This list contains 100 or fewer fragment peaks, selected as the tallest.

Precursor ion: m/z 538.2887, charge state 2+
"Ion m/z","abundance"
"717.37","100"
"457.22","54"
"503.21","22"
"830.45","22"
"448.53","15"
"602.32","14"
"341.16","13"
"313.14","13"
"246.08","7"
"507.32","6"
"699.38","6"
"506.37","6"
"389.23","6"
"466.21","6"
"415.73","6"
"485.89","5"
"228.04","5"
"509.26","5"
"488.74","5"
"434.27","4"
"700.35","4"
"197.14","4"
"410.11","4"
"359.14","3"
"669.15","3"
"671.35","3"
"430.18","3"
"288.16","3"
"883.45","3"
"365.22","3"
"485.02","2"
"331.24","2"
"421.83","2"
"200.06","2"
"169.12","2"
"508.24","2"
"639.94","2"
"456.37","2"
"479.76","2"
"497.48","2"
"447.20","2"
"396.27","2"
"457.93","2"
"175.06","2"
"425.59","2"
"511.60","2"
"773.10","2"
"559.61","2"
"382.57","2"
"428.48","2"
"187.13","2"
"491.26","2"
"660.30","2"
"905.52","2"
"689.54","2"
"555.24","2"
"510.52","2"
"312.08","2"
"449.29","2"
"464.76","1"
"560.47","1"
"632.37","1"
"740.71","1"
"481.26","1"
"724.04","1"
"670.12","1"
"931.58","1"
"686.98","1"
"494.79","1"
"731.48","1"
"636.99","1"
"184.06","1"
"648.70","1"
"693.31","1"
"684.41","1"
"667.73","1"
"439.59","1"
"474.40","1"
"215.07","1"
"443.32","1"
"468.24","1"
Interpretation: SGTIS[Formyl]VNTLR 0.90
Mods: formylation on S5; Chemical formula: C44H78N14O17; Mass error: -3.8 ppm; Matched intensity: 63%; Backbone bonds with an ion: 7 of 9; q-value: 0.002
Marked peaks: 288.16 is y2, 389.23 is y3, 503.21 is y4, 602.32 is y5, 717.37 is y6, 830.45 is y7, 415.73 is y7 2+, 466.21 is y8 2+, 246.08 is b3, 359.14 is b4, 699.38 is y6-H2O, 228.04 is b3-H2O, 341.16 is b4-H2O, 883.45 is b9-H2O, 331.24 is a4, 457.22 is y8-H2O 2+ or b5-NH3

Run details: Species listed for the study: Mus musculus and Rattus norvegicus. Proteins were subjected to digestion with trypsin. Method used for fragmentation: CID. Fragments were measured at unit resolution, so match them within 0.5 m/z.